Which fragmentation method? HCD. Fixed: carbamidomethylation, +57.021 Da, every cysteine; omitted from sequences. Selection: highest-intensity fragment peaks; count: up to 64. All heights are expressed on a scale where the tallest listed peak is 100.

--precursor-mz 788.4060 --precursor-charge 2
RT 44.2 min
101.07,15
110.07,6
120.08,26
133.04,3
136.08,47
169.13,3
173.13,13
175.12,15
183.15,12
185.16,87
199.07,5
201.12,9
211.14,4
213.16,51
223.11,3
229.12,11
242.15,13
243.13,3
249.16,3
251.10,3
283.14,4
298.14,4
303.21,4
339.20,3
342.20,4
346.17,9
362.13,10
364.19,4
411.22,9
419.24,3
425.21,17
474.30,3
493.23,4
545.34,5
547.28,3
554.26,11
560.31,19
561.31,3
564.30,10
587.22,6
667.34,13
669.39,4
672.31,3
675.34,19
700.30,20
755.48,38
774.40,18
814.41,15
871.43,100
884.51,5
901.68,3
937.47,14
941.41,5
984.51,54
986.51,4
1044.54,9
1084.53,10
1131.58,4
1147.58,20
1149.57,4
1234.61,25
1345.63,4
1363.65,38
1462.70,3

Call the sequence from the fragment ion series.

Precursor at m/z 788.4060 and 2+, hence neutral mass 1574.797 Da.

For the y series, read from the C-terminus and start from water plus a proton (19.018):
y1 175.12: +156.10 = R
y3 425.21: +250.09 = a gap, perhaps S + Y
y4 554.26: +129.05 = E
y5 667.34: +113.08 = L/I
y6 814.41: +147.07 = F
y7 871.43: +57.02 = G
y8 984.51: +113.08 = L/I
y9 1147.58: +163.07 = Y
y10 1234.61: +87.03 = S
y11 1363.65: +129.04 = E
What is left from the last y ion to MH+: 212.15 = a gap, perhaps L/I + V

From the N-terminus, the b series, with one proton (1.007) as its origin:
b2 213.16: +212.15 = a gap, perhaps L/I + V
b3 342.20: +129.04 = E

Putting the steps together: <212.15>ESYLGFLE<250.09>R. This is not a full sequence. L is written for L/I.

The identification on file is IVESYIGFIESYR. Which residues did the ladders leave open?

Gap 212.15 -> IV (212.152)
Gap 250.09 -> SY (250.095)
Peptide mass: 1574.798 Da (calculated).

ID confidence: almost certain
Interpreted peaks: 120.08 immonium F; 136.08 immonium Y; 175.12 y_1; 185.16 a_2; 201.12 internal VE-CO; 213.16 b_2; 223.11 internal SY-CO; 229.12 internal VE; 243.13 internal IE; 251.10 internal SY; 342.20 b_3; 346.17 internal SYI-H2O; 364.19 internal SYI; 411.22 b_4-H2O; 425.21 y_3; 493.23 internal ESYI; 554.26 y_4; 667.34 y_5; 814.41 y_6; 871.43 y_7; 984.51 y_8; 1147.58 y_9; 1234.61 y_10; 1345.63 y_11-H2O; 1363.65 y_11